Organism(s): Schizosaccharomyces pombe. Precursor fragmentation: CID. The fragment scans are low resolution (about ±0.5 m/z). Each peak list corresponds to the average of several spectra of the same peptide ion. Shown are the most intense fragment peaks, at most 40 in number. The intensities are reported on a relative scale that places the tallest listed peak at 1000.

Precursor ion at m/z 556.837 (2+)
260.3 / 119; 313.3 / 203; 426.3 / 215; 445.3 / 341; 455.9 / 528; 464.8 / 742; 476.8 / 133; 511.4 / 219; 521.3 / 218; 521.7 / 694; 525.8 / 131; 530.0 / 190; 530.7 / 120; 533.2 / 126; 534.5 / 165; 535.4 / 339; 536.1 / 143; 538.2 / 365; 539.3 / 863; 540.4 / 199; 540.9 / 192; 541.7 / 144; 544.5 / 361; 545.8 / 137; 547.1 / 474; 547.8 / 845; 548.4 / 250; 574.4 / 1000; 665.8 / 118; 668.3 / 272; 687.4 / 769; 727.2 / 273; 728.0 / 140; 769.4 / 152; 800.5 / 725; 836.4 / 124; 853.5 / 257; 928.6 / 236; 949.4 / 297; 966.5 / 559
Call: ALQLLENALK (99%)
PTMs: none
Formula: C50H89N13O15
Calculated mass: 1111.6601 Da
Organism: Schizosaccharomyces pombe
Order taken from the database: A1-L2, N7-A8
Annotated peaks: 260.3 [y2], 313.3 [b3], 426.3 [b4], 445.3 [y4], 464.8 [y8++], 511.4 [a5], 521.3 [y9++ or b5-H2O], 539.3 [b5], 540.4 [b5 isotope], 547.8 [p-H2O++], 574.4 [y5], 668.3 [b6], 687.4 [y6], 800.5 [y7], 836.4 [b8-NH3], 853.5 [b8], 928.6 [y8], 966.5 [b9]